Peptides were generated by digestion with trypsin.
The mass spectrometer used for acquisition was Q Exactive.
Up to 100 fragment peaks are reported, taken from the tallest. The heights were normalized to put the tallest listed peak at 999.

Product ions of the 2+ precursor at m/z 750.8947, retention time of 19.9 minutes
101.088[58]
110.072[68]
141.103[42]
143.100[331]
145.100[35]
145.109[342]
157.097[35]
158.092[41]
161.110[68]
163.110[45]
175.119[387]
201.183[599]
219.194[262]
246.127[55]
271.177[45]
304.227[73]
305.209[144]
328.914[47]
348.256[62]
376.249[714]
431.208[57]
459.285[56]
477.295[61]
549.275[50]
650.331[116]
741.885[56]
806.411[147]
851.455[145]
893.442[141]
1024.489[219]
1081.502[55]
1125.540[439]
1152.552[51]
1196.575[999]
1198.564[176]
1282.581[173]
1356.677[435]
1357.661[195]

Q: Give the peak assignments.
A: 376.25 (b1) | 1125.54 (y10) | 175.12 (y1) | 1024.49 (y9) | 806.41 (y7) | 851.46 (b6) | 305.21 (whole tag) | 893.44 (y8) | 650.33 (y5) | 348.26 (a1) | 477.30 (b2) | 431.21 (y3-NH3) | 459.29 (b2-H2O) | 741.89 (p-H2O^2) | 549.28 (y4) | 271.18 (y2-NH3) | 158.09 (y1-NH3)

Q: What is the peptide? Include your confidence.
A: (itraq8)-ATMSGVTTC(cam)LR
Match confidence: almost certain, 99%

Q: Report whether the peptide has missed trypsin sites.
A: No, none.

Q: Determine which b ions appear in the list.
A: b1, b2 and b6.

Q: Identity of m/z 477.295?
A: The m/z 477.295 peak is b2, meaning the first 2 residues (AT), charge 1+.

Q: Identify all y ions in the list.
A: y1, y4, y5, y7, y8, y9 and y10.